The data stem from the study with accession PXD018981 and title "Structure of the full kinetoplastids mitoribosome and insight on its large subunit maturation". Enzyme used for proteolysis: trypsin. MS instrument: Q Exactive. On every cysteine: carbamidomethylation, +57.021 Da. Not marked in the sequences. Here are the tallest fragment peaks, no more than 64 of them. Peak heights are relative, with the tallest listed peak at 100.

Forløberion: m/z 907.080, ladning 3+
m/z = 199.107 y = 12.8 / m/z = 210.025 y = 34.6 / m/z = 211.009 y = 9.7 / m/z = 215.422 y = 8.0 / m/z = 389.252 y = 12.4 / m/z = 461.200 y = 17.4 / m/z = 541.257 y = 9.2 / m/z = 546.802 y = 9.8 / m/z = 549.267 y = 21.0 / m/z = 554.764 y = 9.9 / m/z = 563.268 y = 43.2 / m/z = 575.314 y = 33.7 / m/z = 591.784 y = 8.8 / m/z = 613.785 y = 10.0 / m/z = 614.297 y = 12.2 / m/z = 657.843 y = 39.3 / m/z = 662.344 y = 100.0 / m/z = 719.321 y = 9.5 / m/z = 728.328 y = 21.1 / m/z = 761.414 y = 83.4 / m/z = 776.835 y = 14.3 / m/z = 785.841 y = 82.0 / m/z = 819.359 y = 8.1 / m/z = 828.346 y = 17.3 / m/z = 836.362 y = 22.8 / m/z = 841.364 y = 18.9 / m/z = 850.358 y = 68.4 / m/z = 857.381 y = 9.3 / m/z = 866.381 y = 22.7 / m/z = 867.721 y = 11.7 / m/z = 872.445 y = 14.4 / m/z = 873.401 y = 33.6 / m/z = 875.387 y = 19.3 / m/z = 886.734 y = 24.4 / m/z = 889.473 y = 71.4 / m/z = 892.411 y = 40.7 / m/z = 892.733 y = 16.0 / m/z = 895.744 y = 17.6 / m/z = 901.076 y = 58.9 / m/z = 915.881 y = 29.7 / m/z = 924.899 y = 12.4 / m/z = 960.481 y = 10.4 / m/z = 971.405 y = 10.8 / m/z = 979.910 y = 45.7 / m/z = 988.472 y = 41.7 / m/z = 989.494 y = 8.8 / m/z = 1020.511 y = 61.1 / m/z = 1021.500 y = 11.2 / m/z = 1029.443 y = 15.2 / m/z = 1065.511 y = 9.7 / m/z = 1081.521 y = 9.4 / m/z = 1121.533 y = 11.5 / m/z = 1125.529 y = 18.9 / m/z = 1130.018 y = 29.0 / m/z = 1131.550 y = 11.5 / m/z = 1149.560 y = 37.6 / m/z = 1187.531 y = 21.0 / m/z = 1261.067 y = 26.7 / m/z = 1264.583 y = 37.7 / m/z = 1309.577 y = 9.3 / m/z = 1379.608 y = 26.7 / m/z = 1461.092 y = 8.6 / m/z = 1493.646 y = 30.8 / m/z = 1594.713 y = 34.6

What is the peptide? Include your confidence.
TPFDERELHTNDDEMQVSGETLR - near certain

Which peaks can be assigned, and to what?
mz,ion
389.252,y3
575.314,y5
662.344,y6
761.414,y7
889.473,y8
1020.511,y9
1149.560,y10
1264.583,y11
1379.608,y12
1493.646,y13
866.381,y15(2+)
1130.018,y19(2+)
1187.531,y20(2+)
1261.067,y21(2+)
1309.577,y22(2+)
873.401,y22(3+)
199.107,b2
461.200,b4
875.387,b7
988.472,b8
1125.529,b9
563.268,b9(2+)
613.785,b10(2+)
728.328,b12(2+)
785.841,b13(2+)
850.358,b14(2+)
915.881,b15(2+)
979.910,b16(2+)
1029.443,b17(2+)
872.445,y8-NH3
1131.550,y10-H2O
857.381,b7-H2O
719.321,b12-H2O(2+)
776.835,b13-H2O(2+)
841.364,b14-H2O(2+)
971.405,b16-NH3(2+)
960.481,a8
901.076,p-H2O(3+)